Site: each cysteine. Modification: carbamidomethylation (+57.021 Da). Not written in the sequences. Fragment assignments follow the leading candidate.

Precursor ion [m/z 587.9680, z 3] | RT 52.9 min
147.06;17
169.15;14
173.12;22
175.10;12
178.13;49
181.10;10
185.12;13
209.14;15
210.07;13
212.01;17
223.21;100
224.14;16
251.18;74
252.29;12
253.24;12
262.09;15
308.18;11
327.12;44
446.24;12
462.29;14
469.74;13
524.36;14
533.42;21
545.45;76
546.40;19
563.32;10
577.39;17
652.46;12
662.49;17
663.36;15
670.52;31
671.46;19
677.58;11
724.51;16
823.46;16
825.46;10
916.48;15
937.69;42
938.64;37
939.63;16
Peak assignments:
147.06 → y1
223.21 → a2
251.18 → b2
262.09 → y2
462.29 → y4 or b4
469.74 → y9^2
533.42 → y5
577.39 → b5
652.46 → y6-18
670.52 → y6
724.51 → b6
825.46 → b7
937.69 → y9
Assignment: HLPNDFTPAVHASLDK
P(correct): 0.99
Could also be: n/a
Mods: none
Formula: C79H120N22O24
Theoretical neutral mass: 1760.8846 Da
Matched intensity: 41%
Cleavages seen: 8 of 15
Precursor neutral mass: 1760.882 Da
Specificity: one end was not made by the enzyme
Stretches of unproven order: H1-L2, P3-D5, P8-V10, A12-L14

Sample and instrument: Digestion: trypsin. Fragmentation used: HCD. Fragment m/z values are accurate only to about 0.5.